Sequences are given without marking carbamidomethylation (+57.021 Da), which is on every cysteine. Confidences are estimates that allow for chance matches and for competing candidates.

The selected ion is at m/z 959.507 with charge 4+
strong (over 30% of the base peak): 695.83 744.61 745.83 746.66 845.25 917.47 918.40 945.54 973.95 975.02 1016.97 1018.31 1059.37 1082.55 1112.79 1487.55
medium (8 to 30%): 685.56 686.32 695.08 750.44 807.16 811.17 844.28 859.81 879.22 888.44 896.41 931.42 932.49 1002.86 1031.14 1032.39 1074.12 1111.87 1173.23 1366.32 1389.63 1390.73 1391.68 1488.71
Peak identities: -
Candidate: no confident match
Measured neutral mass: 3833.999 Da

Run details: Digestion of the proteins employed trypsin. Fragmentation was done with CID. Low-resolution MS/MS; allow 0.5 m/z on fragment masses.